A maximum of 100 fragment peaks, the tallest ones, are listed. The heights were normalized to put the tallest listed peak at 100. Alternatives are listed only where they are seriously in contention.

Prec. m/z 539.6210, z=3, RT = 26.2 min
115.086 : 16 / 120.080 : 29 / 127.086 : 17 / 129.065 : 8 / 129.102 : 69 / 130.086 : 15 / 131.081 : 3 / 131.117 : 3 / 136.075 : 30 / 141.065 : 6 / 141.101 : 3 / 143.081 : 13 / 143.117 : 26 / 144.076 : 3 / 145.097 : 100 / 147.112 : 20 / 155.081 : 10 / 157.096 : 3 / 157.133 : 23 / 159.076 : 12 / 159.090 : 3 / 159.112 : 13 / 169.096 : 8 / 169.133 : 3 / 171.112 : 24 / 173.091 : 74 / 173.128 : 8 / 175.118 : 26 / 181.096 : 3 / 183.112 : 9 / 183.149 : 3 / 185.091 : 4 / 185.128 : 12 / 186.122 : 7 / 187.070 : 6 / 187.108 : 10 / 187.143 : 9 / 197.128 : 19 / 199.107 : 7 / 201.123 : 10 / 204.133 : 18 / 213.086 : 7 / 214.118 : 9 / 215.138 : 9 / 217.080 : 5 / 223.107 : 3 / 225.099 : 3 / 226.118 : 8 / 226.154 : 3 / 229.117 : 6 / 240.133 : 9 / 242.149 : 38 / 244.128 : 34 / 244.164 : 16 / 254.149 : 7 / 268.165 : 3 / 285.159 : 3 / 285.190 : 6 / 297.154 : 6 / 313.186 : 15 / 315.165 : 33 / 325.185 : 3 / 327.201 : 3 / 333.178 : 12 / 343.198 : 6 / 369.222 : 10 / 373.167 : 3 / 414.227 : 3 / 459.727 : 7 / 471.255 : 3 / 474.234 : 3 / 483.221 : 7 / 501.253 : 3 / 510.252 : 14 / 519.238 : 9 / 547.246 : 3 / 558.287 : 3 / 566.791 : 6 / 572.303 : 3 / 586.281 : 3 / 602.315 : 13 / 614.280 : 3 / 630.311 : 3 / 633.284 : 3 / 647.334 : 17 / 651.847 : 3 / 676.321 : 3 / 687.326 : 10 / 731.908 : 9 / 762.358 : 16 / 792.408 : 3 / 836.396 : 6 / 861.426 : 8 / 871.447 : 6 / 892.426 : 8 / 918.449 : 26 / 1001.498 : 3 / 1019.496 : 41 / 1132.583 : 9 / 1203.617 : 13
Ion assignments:
115.086 → int(AA-CO)
129.102 → y1-H2O
130.086 → y1-NH3
131.081 → int(TG-CO)
141.065 → int(TG-H2O)
143.081 → int(AA)
143.117 → int(AV-CO)
145.097 → a2
147.112 → y1
155.081 → b2-H2O
157.096 → int(GV)
157.133 → int(AL-CO)
159.076 → int(TG)
171.112 → int(AV)
173.091 → b2
185.128 → int(AL)
187.070 → int(AD)
187.143 → int(LT-CO)
197.128 → int(LT-H2O)
214.118 → int(AAA)
215.138 → int(LT)
226.118 → b3-H2O
242.149 → int(AAV)
244.128 → b3
297.154 → b4-H2O
313.186 → int(AAAV)
315.165 → b4
333.178 → y2
343.198 → int(VDK)
373.167 → y6-NH3++
459.727 → y8++
510.252 → y9++
519.238 → y4
566.791 → y10++
602.315 → y11++
630.311 → y5-NH3
647.334 → y5
651.847 → y12++
762.358 → y6
861.426 → y7
918.449 → y8
1019.496 → y9
1132.583 → y10
1203.617 → y11
Assignment: TAAAVALTGVDKADE[Carbamidomethyl]K (70%); another sequence or form (30%)
Neutral mass: 1615.841 Da

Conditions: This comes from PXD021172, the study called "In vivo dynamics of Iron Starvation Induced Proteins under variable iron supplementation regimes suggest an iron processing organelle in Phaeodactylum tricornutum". Taxon: Phaeodactylum tricornutum. Experimental condition: material: cells. The sample was digested using trypsin. Run on Q Exactive Plus.